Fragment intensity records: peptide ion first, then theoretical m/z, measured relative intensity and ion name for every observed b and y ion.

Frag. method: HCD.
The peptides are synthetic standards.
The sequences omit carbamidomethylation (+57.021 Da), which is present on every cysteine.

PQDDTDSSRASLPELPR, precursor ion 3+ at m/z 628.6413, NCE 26
175.119	7 y1
226.119	214 b2
272.172	7 y2
306.179	45 y5 2+
341.146	55 b3
385.256	66 y3
456.173	50 b4
501.710	18 b9 2+
537.228	8 b10 2+
563.322	5 y10 2+
580.744	23 b11 2+
606.838	238 y11 2+
611.351	108 y5
637.286	45 b12 2+
664.352	37 y12 2+
672.247	73 b6
714.876	169 y13 2+
750.334	57 b14 2+
772.389	158 y14 2+
806.876	7 b15 2+
811.467	6 y7
829.903	999 y15 2+
882.504	16 y8
893.932	430 y16 2+
1273.566	7 b12

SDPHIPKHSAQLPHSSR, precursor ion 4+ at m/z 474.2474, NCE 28
175.119	60 y1
203.066	360 b2
243.625	37 y4 2+
262.151	47 y2
292.151	354 y5 2+
348.693	38 y6 2+
349.183	280 y3
373.860	999 y10 3+
388.208	14 b7 2+
412.722	33 y7 2+
416.558	41 y11 3+
437.178	154 b4
448.241	176 y8 2+
448.909	504 y12 3+
456.738	52 b8 2+
470.249	201 b13 3+
486.242	246 y4
486.604	470 y13 3+
491.757	557 y9 2+
515.936	80 b14 3+
532.290	421 y14 3+
550.262	220 b5
560.286	464 y10 2+
564.641	859 y15 3+
583.295	859 y5
599.802	20 b11 2+
624.334	57 y11 2+
647.315	23 b6
656.344	20 b12 2+
672.860	622 y12 2+
696.379	129 y6
704.870	112 b13 2+
729.402	175 y13 2+
773.400	38 b14 2+
824.437	85 y7
895.474	66 y8
982.506	98 y9

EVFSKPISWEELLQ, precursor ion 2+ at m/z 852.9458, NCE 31
147.076	999 y1
229.118	327 b2
260.160	759 y2
373.245	51 y3
376.187	99 b3
463.219	77 b4
502.287	17 y4
537.785	21 b9 2+
591.314	70 b5
602.306	98 b10 2+
666.827	113 b11 2+
723.369	17 b12 2+
801.451	92 b7
888.483	78 b8
1074.562	106 b9
1114.578	16 y9
1203.604	104 b10
1242.673	25 y10
1332.647	390 b11
1445.731	163 b12
1476.773	31 y12
1558.815	44 b13

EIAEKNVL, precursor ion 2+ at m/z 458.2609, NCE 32
132.102	999 y1
231.170	88 y2
243.134	224 b2
337.198	25 y6 2+
345.213	41 y3
443.214	753 b4
473.308	530 y4
571.309	35 b5
602.351	254 y5
673.388	663 y6
685.352	167 b6
784.420	61 b7

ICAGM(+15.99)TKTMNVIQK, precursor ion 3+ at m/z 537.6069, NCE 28
147.113	94 y1
274.122	198 b2
275.171	93 y2
345.159	23 b3
388.255	41 y3
487.324	13 y4
531.802	13 y9 2+
562.748	20 b10 2+
601.367	27 y5
605.320	20 y10 2+
612.283	26 b11 2+
633.831	208 y11 2+
668.825	10 b12 2+
669.349	910 y12 2+
732.407	34 y6
749.365	999 y13 2+
833.455	62 y7
879.406	10 b8
961.550	16 y8
1062.598	19 y9
1223.558	38 b11

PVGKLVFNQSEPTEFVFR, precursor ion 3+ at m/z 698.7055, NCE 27
175.119	21 y1
197.128	81 b2
254.150	14 b3
322.187	48 y2
371.237	10 b7 2+
382.245	40 b4
399.711	6 y6 2+
421.256	40 y3
428.258	20 b8 2+
448.237	470 y7 2+
492.287	72 b9 2+
495.329	33 b5
512.759	7 y8 2+
535.803	58 b10 2+
556.275	4 y9 2+
568.324	91 y4
594.397	91 b6
600.325	108 b11 2+
620.304	13 y10 2+
648.851	4 b12 2+
697.367	72 y5
699.375	119 b13 2+
741.466	58 b7
750.859	9 y12 2+
763.896	5 b14 2+
798.414	104 y6
855.509	43 b8
856.936	3 y14 2+
895.467	999 y7
920.983	4 y15 2+
949.494	109 y16 2+
983.567	29 b9
999.028	39 y17 2+
1024.510	144 y8
1070.599	26 b10
1111.542	189 y9
1199.642	94 b11
1239.600	23 y10
1353.643	13 y11
1500.712	9 y12

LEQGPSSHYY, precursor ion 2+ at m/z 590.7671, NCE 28
182.081	60 y1
243.134	586 b2
345.145	105 y2
371.193	160 b3
377.164	173 y6 2+
405.674	62 y7 2+
418.698	19 b8 2+
428.214	74 b4
469.704	260 y8 2+
482.203	150 y3
500.230	14 b9 2+
534.225	43 y9 2+
569.235	189 y4
656.267	110 y5
699.331	6 b7
753.320	464 y6
810.342	999 y7
836.390	41 b8
938.400	340 y8
999.453	9 b9
1067.443	137 y9

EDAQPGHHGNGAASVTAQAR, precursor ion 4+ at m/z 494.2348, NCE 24
175.119	68 y1
246.156	114 y2
273.653	202 y5 2+
374.215	387 y3
445.252	668 y4
546.299	999 y5
550.729	77 b11 2+
586.247	153 b12 2+
621.766	277 b13 2+
645.368	82 y6
665.282	204 b14 2+

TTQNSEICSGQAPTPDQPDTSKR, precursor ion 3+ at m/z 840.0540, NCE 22
175.119	52 y1
203.103	83 b2
331.161	115 b3
352.190	262 y6 2+
416.220	98 y7 2+
445.204	79 b4
491.294	73 y4
522.259	880 y9 2+
532.236	93 b5
572.783	69 y10 2+
621.310	701 y11 2+
656.828	380 y12 2+
661.279	126 b6
703.373	217 y6
749.368	186 y14 2+
774.363	82 b7
792.884	315 y15 2+
872.900	999 y16 2+
929.442	834 y17 2+
993.963	438 y18 2+
1037.479	948 y19 2+
1043.512	189 y9
1094.500	932 y20 2+
1144.559	73 y10
1241.612	151 y11
1277.543	119 b12
1475.643	99 b14

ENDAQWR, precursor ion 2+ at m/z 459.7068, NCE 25
175.119	535 y1
244.093	106 b2
361.198	999 y2
489.257	722 y3
560.294	450 y4
675.321	670 y5
789.364	133 y6

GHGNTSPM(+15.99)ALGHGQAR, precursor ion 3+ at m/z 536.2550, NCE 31
175.119	116 y1
195.088	372 b2
252.109	60 b3
277.620	14 b6 2+
284.651	99 y5 2+
313.162	60 y6 2+
326.146	47 b7 2+
366.152	21 b4
369.704	50 y7 2+
399.664	66 b8 2+
405.222	22 y8 2+
431.236	114 y4
435.182	62 b9 2+
478.740	19 y9 2+
527.267	208 y10 2+
554.232	74 b6
568.295	999 y5
570.783	65 y11 2+
621.306	41 y12 2+
625.316	322 y6
678.328	33 y13 2+
706.839	249 y14 2+
738.401	80 y7
798.320	21 b8
809.438	58 y8
869.357	49 b9
1053.526	41 y10

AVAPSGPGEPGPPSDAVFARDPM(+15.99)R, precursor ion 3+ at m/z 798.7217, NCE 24
171.113	198 b2
175.119	19 y1
242.150	145 b3
419.207	245 y3
426.235	29 b5
483.256	91 b6
539.777	35 y9 2+
737.859	51 y13 2+
766.370	211 y14 2+
766.373	211 b9
814.896	999 y15 2+
879.417	26 y16 2+
907.928	33 y17 2+
908.441	31 y7
956.455	334 y18 2+
984.965	125 y19 2+
988.479	23 b21 2+
1028.481	114 y20 2+
1077.008	283 y21 2+
1112.526	70 y22 2+